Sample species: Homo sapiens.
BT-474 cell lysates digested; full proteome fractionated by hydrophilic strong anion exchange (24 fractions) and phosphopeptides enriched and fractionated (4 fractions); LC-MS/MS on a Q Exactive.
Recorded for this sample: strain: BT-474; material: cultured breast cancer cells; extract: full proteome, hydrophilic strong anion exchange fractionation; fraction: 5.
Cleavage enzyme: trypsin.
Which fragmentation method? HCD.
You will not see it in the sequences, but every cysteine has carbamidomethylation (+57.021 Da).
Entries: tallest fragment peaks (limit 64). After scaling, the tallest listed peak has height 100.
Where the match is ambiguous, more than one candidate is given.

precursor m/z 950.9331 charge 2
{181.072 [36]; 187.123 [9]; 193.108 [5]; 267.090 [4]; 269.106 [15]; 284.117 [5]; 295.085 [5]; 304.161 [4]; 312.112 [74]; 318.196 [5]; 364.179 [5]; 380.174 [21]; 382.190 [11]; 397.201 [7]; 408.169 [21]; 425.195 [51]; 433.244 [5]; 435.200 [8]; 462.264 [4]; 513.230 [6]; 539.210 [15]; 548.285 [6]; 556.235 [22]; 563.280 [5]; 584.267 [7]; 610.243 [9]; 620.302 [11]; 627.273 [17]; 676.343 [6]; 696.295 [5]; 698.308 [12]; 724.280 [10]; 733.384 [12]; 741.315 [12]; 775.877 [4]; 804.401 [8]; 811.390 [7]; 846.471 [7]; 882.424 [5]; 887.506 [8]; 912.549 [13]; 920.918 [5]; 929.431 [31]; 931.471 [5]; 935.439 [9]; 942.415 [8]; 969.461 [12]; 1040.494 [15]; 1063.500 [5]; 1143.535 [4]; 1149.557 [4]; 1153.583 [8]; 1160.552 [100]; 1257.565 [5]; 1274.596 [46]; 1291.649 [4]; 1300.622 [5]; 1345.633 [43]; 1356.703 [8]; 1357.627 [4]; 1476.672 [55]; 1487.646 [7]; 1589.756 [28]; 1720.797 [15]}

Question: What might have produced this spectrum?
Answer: (carb)-HMIMANPQMQQLMER
Confidence: 99%

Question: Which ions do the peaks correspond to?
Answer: 181.072 b1; 284.117 a2; 304.161 y2; 312.112 b2; 397.201 a3; 425.195 b3; 435.200 y3; 548.285 y4; 556.235 b4; 627.273 b5; 676.343 y5; 741.315 b6; 804.401 y6; 935.439 y7; 942.415 prec-NH3(2+); 1063.500 y8; 1143.535 y9-NH3; 1160.552 y9; 1257.565 y10-NH3; 1274.596 y10; 1345.633 y11; 1476.672 y12; 1589.756 y13; 1720.797 y14

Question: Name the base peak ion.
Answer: At m/z 1160.552 the ion is y9, which denotes the last 9 residues (PQMQQLMER), charge 1+.